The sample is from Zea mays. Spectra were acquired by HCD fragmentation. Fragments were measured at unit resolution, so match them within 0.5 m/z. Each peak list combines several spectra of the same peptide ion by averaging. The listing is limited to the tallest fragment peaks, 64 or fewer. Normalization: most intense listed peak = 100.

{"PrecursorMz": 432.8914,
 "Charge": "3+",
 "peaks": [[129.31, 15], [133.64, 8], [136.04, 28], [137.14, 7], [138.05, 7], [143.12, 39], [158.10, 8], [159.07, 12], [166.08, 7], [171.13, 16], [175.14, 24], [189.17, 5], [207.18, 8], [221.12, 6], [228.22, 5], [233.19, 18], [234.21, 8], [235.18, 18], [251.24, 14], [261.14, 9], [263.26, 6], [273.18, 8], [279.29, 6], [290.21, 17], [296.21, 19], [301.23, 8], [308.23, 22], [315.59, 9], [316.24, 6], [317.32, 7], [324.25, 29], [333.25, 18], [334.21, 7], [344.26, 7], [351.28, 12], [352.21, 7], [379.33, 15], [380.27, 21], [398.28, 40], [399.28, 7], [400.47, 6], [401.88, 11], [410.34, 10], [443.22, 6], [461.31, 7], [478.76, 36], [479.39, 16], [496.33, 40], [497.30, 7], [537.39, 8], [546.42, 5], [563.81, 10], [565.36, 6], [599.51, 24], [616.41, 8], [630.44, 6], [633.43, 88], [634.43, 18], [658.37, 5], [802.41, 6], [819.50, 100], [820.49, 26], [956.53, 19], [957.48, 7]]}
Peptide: VAGIHWHYGTR - 0.99
Modifications: none
Chemical formula: C60H85N19O14
Bonds covered: 9 of 10
Interpreted peaks:
* 136.04 = Imm-Y
* 143.12 = a2
* 159.07 = Imm-W
* 171.13 = b2
* 175.14 = y1
* 228.22 = b3
* 308.23 = y5-H2O++
* 316.24 = y3-NH3
* 317.32 = y5++
* 333.25 = y3
* 410.34 = y6++
* 478.76 = y7++
* 496.33 = y4
* 497.30 = y4 M+1
* 563.81 = y9++
* 599.51 = y10++
* 633.43 = y5
* 634.43 = y5 M+1
* 802.41 = y6-NH3
* 819.50 = y6
* 820.49 = y6 M+1
* 956.53 = y7
* 957.48 = y7 M+1